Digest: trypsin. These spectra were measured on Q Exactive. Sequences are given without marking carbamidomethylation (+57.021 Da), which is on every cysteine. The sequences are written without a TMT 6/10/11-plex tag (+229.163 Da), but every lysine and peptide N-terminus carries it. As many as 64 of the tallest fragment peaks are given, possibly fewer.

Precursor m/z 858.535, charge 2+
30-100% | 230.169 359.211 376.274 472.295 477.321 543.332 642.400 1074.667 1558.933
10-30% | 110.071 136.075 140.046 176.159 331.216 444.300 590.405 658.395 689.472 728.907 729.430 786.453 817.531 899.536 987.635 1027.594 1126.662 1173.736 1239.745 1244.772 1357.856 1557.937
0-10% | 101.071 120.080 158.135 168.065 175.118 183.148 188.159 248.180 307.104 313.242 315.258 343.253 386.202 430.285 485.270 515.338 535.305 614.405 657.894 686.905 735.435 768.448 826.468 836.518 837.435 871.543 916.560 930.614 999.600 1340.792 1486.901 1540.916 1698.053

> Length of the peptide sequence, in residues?
The peptide has 12 residues.

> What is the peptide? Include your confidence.
EIAVSGLQVITK
Probability: 99%

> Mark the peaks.
* 376.274 = y1
* 477.321 = y2
* 590.405 = y3
* 689.472 = y4
* 817.531 = y5
* 930.614 = y6
* 987.635 = y7
* 1074.667 = y8
* 1173.736 = y9
* 1244.772 = y10
* 1357.856 = y11
* 359.211 = b1
* 472.295 = b2
* 543.332 = b3
* 642.400 = b4
* 729.430 = b5
* 786.453 = b6
* 899.536 = b7
* 1027.594 = b8
* 1126.662 = b9
* 1239.745 = b10
* 1340.792 = b11
* 768.448 = b6-H2O
* 331.216 = a1
* 444.300 = a2
* 515.338 = a3
* 614.405 = a4
* 871.543 = a7
* 999.600 = a8
* 386.202 = int(SGLQ)
* 101.071 = Imm-Q
* 230.169 = cleaved tag

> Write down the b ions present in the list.
b1, b2, b3, b4, b5, b6, b7, b8, b9, b10 and b11.